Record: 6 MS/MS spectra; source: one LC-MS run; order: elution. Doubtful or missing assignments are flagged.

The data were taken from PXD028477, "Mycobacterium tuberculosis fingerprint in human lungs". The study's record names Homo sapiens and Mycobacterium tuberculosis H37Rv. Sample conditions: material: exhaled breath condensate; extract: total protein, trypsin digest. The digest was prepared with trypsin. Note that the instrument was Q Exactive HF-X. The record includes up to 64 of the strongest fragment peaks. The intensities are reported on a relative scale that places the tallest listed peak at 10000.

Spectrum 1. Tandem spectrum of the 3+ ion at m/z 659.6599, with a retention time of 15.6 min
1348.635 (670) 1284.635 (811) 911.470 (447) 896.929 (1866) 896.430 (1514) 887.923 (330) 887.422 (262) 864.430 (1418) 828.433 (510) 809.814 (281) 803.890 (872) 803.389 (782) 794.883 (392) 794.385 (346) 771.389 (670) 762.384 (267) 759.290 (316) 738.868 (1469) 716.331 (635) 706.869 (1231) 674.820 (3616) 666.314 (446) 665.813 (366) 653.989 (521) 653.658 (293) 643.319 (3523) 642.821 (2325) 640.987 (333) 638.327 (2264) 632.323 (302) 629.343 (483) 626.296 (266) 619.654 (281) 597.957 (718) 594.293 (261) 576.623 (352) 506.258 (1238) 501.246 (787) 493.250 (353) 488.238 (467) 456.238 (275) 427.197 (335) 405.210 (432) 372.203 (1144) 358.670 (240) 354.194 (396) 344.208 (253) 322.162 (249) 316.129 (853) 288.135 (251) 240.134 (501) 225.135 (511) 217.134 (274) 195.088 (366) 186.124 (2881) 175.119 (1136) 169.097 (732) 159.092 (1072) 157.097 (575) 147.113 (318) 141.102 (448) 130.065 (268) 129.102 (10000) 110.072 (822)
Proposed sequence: GKWEKPFEM[Oxidation]K[Carbamidomethyl]HTTER [high, 90%]
Assignments:
1348.635 (670)(y10+) 1284.635 (811)(y10-CH4SO+) 911.470 (447)(y7-CH4SO+) 896.929 (1866)(y13++ isotope) 896.430 (1514)(y13++) 887.923 (330)(y13-NH3++) 887.422 (262)(y13-H2O++) 864.430 (1418)(y13-CH4SO++) 828.433 (510)(y6+) 809.814 (281)(unknown) 803.890 (872)(y12++ isotope) 803.389 (782)(y12++) 794.883 (392)(y12-NH3++) 794.385 (346)(y12-H2O++) 771.389 (670)(y12-CH4SO++) 762.384 (267)(unknown) 759.290 (316)(unknown) 738.868 (1469)(y11++) 716.331 (635)(unknown) 706.869 (1231)(y11-CH4SO++) 674.820 (3616)(y10++) 666.314 (446)(y10-H2O++ isotope) 665.813 (366)(y10-H2O++) 653.989 (521)(precursor-NH3+++) 653.658 (293)(precursor-H2O+++) 643.319 (3523)(y5+) 642.821 (2325)(y10-CH4SO++) 640.987 (333)(unknown) 638.327 (2264)(precursor-CH4SO+++) 632.323 (302)(unknown) 629.343 (483)(b5+) 626.296 (266)(y9++) 619.654 (281)(unknown) 597.957 (718)(y13+++) 594.293 (261)(y9-CH4SO++) 576.623 (352)(unknown) 506.258 (1238)(y4+) 501.246 (787)(b4+) 493.250 (353)(unknown) 488.238 (467)(y7++) 456.238 (275)(y7-CH4SO++) 427.197 (335)(unknown) 405.210 (432)(y3+) 372.203 (1144)(b3+) 358.670 (240)(unknown) 354.194 (396)(b3-H2O+) 344.208 (253)(a3+) 322.162 (249)(y5++) 316.129 (853)(internal-WE) 288.135 (251)(internal-WE-CO) 240.134 (501)(unknown) 225.135 (511)(unknown) 217.134 (274)(unknown) 195.088 (366)(unknown) 186.124 (2881)(b2+) 175.119 (1136)(y1+) 169.097 (732)(b2-NH3+) 159.092 (1072)(imm. W) 157.097 (575)(unknown) 147.113 (318)(unknown) 141.102 (448)(unknown) 130.065 (268)(unknown) 129.102 (10000)(unknown) 110.072 (822)(imm. H)

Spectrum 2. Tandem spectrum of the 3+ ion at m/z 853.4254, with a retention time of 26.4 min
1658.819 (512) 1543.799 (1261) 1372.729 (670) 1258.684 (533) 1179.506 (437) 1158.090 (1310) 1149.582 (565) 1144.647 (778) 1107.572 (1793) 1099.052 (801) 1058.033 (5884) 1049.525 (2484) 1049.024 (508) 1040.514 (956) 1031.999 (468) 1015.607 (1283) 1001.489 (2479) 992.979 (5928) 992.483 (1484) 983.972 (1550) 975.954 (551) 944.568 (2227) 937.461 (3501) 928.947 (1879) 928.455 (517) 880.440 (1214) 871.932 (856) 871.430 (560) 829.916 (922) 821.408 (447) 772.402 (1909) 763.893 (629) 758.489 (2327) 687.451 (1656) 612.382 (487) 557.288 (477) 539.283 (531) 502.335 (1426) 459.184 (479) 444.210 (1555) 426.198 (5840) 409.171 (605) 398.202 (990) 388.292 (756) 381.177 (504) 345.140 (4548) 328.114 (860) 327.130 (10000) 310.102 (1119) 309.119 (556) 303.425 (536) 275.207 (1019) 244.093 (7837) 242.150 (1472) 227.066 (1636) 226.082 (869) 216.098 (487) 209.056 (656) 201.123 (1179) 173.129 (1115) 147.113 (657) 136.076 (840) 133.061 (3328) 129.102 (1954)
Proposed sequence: DQTVIQNTDGNNNEAWAK[Carbamidomethyl]NLKK [high, 90%]
Assignments:
1658.819 (512)(y14+) 1543.799 (1261)(y13+) 1372.729 (670)(y11+) 1258.684 (533)(y10+) 1179.506 (437)(unknown) 1158.090 (1310)(y20++) 1149.582 (565)(y20-NH3++) 1144.647 (778)(y9+) 1107.572 (1793)(y19++) 1099.052 (801)(y19-NH3++) 1058.033 (5884)(y18++) 1049.525 (2484)(y18-NH3++) 1049.024 (508)(y18-H2O++) 1040.514 (956)(unknown) 1031.999 (468)(unknown) 1015.607 (1283)(y8+) 1001.489 (2479)(y17++) 992.979 (5928)(y17-NH3++) 992.483 (1484)(y17-H2O++) 983.972 (1550)(unknown) 975.954 (551)(unknown) 944.568 (2227)(y7+) 937.461 (3501)(y16++) 928.947 (1879)(y16-NH3++) 928.455 (517)(y16-H2O++) 880.440 (1214)(y15++) 871.932 (856)(y15-NH3++) 871.430 (560)(y15-H2O++) 829.916 (922)(y14++) 821.408 (447)(y14-NH3++) 772.402 (1909)(y13++) 763.893 (629)(y13-NH3++) 758.489 (2327)(y6+) 687.451 (1656)(y5+) 612.382 (487)(unknown) 557.288 (477)(b5+) 539.283 (531)(b5-H2O+) 502.335 (1426)(y4+) 459.184 (479)(internal-QNTD) 444.210 (1555)(b4+) 426.198 (5840)(b4-H2O+) 409.171 (605)(unknown) 398.202 (990)(unknown) 388.292 (756)(y3+) 381.177 (504)(unknown) 345.140 (4548)(b3+) 328.114 (860)(b3-NH3+) 327.130 (10000)(b3-H2O+) 310.102 (1119)(unknown) 309.119 (556)(unknown) 303.425 (536)(unknown) 275.207 (1019)(y2+) 244.093 (7837)(b2+) 242.150 (1472)(internal-IQ) 227.066 (1636)(b2-NH3+) 226.082 (869)(b2-H2O+) 216.098 (487)(a2+) 209.056 (656)(unknown) 201.123 (1179)(internal-TV) 173.129 (1115)(internal-TV-CO) 147.113 (657)(y1+) 136.076 (840)(unknown) 133.061 (3328)(unknown) 129.102 (1954)(y1-H2O+)

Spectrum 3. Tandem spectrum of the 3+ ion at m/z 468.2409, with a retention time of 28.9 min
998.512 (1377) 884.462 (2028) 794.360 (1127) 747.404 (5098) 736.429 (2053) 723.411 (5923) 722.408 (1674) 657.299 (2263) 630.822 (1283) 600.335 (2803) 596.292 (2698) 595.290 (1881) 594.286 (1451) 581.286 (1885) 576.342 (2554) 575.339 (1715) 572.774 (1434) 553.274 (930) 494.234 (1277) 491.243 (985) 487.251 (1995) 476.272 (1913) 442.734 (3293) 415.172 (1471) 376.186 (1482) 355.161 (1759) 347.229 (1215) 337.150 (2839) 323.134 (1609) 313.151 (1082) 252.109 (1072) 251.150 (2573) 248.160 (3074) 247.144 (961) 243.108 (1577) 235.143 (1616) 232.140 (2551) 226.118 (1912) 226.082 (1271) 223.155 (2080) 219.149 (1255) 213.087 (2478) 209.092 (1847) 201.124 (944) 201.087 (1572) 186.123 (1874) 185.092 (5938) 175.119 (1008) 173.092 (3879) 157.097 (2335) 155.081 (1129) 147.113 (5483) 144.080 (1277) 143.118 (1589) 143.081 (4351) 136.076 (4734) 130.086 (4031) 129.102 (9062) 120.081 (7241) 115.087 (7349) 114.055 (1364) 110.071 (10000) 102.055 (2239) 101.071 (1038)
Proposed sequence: AAVYNHFISD[Dehydrated]GVK [low, 55%]; or AAVYNHFIS[Dehydrated]DGVK [very low, 35%]; or other [very low, 10%]
Too few site-determining ions to place the modification firmly.
Assignments (best match):
998.512 (1377)(y9+) 884.462 (2028)(y8+) 794.360 (1127)(unknown) 747.404 (5098)(y7+) 736.429 (2053)(unknown) 723.411 (5923)(unknown) 722.408 (1674)(unknown) 657.299 (2263)(unknown) 630.822 (1283)(y11++) 600.335 (2803)(y6+) 596.292 (2698)(unknown) 595.290 (1881)(unknown) 594.286 (1451)(unknown) 581.286 (1885)(y10++) 576.342 (2554)(unknown) 575.339 (1715)(unknown) 572.774 (1434)(y10-NH3++) 553.274 (930)(unknown) 494.234 (1277)(unknown) 491.243 (985)(y9-NH3++) 487.251 (1995)(y5+) 476.272 (1913)(unknown) 442.734 (3293)(y8++) 415.172 (1471)(internal-YNH) 376.186 (1482)(unknown) 355.161 (1759)(internal-ISD[Dehydrated]G) 347.229 (1215)(unknown) 337.150 (2839)(unknown) 323.134 (1609)(unknown) 313.151 (1082)(unknown) 252.109 (1072)(unknown) 251.150 (2573)(unknown) 248.160 (3074)(unknown) 247.144 (961)(unknown) 243.108 (1577)(unknown) 235.143 (1616)(unknown) 232.140 (2551)(unknown) 226.118 (1912)(unknown) 226.082 (1271)(unknown) 223.155 (2080)(unknown) 219.149 (1255)(unknown) 213.087 (2478)(unknown) 209.092 (1847)(unknown) 201.124 (944)(unknown) 201.087 (1572)(unknown) 186.123 (1874)(unknown) 185.092 (5938)(unknown) 175.119 (1008)(unknown) 173.092 (3879)(unknown) 157.097 (2335)(unknown) 155.081 (1129)(unknown) 147.113 (5483)(y1+) 144.080 (1277)(unknown) 143.118 (1589)(unknown) 143.081 (4351)(b2+) 136.076 (4734)(imm. Y) 130.086 (4031)(y1-NH3+) 129.102 (9062)(y1-H2O+) 120.081 (7241)(imm. F) 115.087 (7349)(a2+) 114.055 (1364)(unknown) 110.071 (10000)(imm. H) 102.055 (2239)(unknown) 101.071 (1038)(unknown)

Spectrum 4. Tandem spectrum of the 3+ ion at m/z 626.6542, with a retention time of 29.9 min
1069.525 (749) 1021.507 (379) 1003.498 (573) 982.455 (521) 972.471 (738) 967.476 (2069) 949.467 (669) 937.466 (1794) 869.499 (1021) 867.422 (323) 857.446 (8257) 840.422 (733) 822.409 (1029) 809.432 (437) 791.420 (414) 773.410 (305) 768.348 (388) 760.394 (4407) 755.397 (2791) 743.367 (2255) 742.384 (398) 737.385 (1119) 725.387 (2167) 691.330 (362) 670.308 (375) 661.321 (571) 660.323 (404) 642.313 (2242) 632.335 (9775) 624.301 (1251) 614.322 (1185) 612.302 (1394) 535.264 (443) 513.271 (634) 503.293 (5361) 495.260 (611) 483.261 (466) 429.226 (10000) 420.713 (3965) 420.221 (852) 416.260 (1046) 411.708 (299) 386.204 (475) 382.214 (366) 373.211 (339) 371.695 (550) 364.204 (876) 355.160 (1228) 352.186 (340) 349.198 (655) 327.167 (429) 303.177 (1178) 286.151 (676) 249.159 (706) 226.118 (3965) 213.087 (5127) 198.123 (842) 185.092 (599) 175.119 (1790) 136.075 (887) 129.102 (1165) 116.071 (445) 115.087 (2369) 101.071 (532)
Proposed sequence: LYK[Hex]ELPDPQESIQR [high, 85%]; or other [very low, 15%]
Assignments:
1069.525 (749)(y9+) 1021.507 (379)(b7+) 1003.498 (573)(b7-H2O+) 982.455 (521)(unknown) 972.471 (738)(y8+) 967.476 (2069)(unknown) 949.467 (669)(unknown) 937.466 (1794)(unknown) 869.499 (1021)(unknown) 867.422 (323)(unknown) 857.446 (8257)(y7+) 840.422 (733)(y7-NH3+) 822.409 (1029)(unknown) 809.432 (437)(b5+) 791.420 (414)(b5-H2O+) 773.410 (305)(unknown) 768.348 (388)(unknown) 760.394 (4407)(y6+) 755.397 (2791)(unknown) 743.367 (2255)(y6-NH3+) 742.384 (398)(y6-H2O+) 737.385 (1119)(unknown) 725.387 (2167)(unknown) 691.330 (362)(unknown) 670.308 (375)(unknown) 661.321 (571)(unknown) 660.323 (404)(unknown) 642.313 (2242)(unknown) 632.335 (9775)(y5+) 624.301 (1251)(unknown) 614.322 (1185)(y5-H2O+) 612.302 (1394)(unknown) 535.264 (443)(y9++) 513.271 (634)(unknown) 503.293 (5361)(y4+) 495.260 (611)(unknown) 483.261 (466)(unknown) 429.226 (10000)(y7++) 420.713 (3965)(y7-NH3++) 420.221 (852)(y7-H2O++) 416.260 (1046)(y3+) 411.708 (299)(unknown) 386.204 (475)(unknown) 382.214 (366)(unknown) 373.211 (339)(unknown) 371.695 (550)(y6-H2O++) 364.204 (876)(unknown) 355.160 (1228)(internal-PQE) 352.186 (340)(unknown) 349.198 (655)(unknown) 327.167 (429)(unknown) 303.177 (1178)(y2+) 286.151 (676)(y2-NH3+) 249.159 (706)(a2+) 226.118 (3965)(internal-PQ) 213.087 (5127)(internal-PD) 198.123 (842)(internal-PQ-CO) 185.092 (599)(internal-PD-CO) 175.119 (1790)(y1+) 136.075 (887)(imm. Y) 129.102 (1165)(unknown) 116.071 (445)(unknown) 115.087 (2369)(unknown) 101.071 (532)(imm. Q)

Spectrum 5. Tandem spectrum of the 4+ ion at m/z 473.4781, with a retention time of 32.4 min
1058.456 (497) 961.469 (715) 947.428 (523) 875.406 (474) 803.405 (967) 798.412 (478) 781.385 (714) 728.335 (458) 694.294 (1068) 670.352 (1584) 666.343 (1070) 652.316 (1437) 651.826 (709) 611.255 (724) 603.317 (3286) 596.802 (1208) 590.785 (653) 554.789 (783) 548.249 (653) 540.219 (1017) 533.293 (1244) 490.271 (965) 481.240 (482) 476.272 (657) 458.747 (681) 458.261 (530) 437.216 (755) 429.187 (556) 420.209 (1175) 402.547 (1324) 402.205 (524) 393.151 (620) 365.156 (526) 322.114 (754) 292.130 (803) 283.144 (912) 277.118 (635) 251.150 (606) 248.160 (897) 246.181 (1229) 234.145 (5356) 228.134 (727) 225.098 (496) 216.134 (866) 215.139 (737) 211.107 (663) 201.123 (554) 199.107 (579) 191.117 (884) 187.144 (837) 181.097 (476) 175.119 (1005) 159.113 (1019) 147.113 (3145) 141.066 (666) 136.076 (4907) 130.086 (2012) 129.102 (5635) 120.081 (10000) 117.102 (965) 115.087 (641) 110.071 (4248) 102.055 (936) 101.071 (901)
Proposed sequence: AN[Ammonia-loss]SHFATAFYQHLADSK [very low, 35%]; or other [moderate, 65%]
Assignments:
1058.456 (497)(unknown) 961.469 (715)(y8+) 947.428 (523)(unknown) 875.406 (474)(unknown) 803.405 (967)(unknown) 798.412 (478)(y7+) 781.385 (714)(y7-NH3+) 728.335 (458)(unknown) 694.294 (1068)(b7-H2O+) 670.352 (1584)(y6+) 666.343 (1070)(unknown) 652.316 (1437)(unknown) 651.826 (709)(unknown) 611.255 (724)(b6+) 603.317 (3286)(unknown) 596.802 (1208)(unknown) 590.785 (653)(unknown) 554.789 (783)(unknown) 548.249 (653)(unknown) 540.219 (1017)(b5+) 533.293 (1244)(y5+) 490.271 (965)(unknown) 481.240 (482)(y8++) 476.272 (657)(unknown) 458.747 (681)(unknown) 458.261 (530)(unknown) 437.216 (755)(internal-HLAD) 429.187 (556)(internal-YQH) 420.209 (1175)(y4+) 402.547 (1324)(unknown) 402.205 (524)(unknown) 393.151 (620)(b4+) 365.156 (526)(a4+) 322.114 (754)(internal-N[Ammonia-loss]SH) 292.130 (803)(internal-YQ) 283.144 (912)(unknown) 277.118 (635)(unknown) 251.150 (606)(internal-HL) 248.160 (897)(unknown) 246.181 (1229)(unknown) 234.145 (5356)(y2+) 228.134 (727)(unknown) 225.098 (496)(internal-SH) 216.134 (866)(y2-H2O+) 215.139 (737)(unknown) 211.107 (663)(unknown) 201.123 (554)(unknown) 199.107 (579)(unknown) 191.117 (884)(unknown) 187.144 (837)(unknown) 181.097 (476)(unknown) 175.119 (1005)(unknown) 159.113 (1019)(unknown) 147.113 (3145)(y1+) 141.066 (666)(a2+) 136.076 (4907)(imm. Y) 130.086 (2012)(y1-NH3+) 129.102 (5635)(y1-H2O+) 120.081 (10000)(imm. F) 117.102 (965)(unknown) 115.087 (641)(unknown) 110.071 (4248)(imm. H) 102.055 (936)(unknown) 101.071 (901)(imm. Q)

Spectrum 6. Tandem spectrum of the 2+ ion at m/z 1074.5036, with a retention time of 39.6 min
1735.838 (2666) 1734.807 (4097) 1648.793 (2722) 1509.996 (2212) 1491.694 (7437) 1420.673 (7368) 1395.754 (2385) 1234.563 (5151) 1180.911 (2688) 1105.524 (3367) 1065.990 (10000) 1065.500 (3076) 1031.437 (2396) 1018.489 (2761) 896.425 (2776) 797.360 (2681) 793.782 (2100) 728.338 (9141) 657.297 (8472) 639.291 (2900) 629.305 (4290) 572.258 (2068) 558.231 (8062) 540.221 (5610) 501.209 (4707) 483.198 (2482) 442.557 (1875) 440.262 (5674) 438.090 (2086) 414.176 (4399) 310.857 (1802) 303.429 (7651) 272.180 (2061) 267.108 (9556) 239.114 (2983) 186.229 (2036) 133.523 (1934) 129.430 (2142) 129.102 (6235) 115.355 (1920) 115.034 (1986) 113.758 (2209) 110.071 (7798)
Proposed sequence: [Formyl]-HTFSGVASVESSSGEAFHVGK [high, 90%]
Assignments:
1735.838 (2666)(unknown) 1734.807 (4097)(y18+) 1648.793 (2722)(unknown) 1509.996 (2212)(unknown) 1491.694 (7437)(y15+) 1420.673 (7368)(y14+) 1395.754 (2385)(unknown) 1234.563 (5151)(y12+) 1180.911 (2688)(unknown) 1105.524 (3367)(y11+) 1065.990 (10000)(precursor-NH3++) 1065.500 (3076)(precursor-H2O++) 1031.437 (2396)(unknown) 1018.489 (2761)(y10+) 896.425 (2776)(b9-H2O+) 797.360 (2681)(b8-H2O+) 793.782 (2100)(unknown) 728.338 (9141)(b7+) 657.297 (8472)(b6+) 639.291 (2900)(b6-H2O+) 629.305 (4290)(a6+) 572.258 (2068)(unknown) 558.231 (8062)(b5+) 540.221 (5610)(b5-H2O+) 501.209 (4707)(b4+) 483.198 (2482)(b4-H2O+) 442.557 (1875)(unknown) 440.262 (5674)(y4+) 438.090 (2086)(unknown) 414.176 (4399)(b3+) 310.857 (1802)(unknown) 303.429 (7651)(unknown) 272.180 (2061)(unknown) 267.108 (9556)(b2+) 239.114 (2983)(a2+) 186.229 (2036)(unknown) 133.523 (1934)(unknown) 129.430 (2142)(unknown) 129.102 (6235)(y1-H2O+) 115.355 (1920)(unknown) 115.034 (1986)(unknown) 113.758 (2209)(unknown) 110.071 (7798)(imm. H)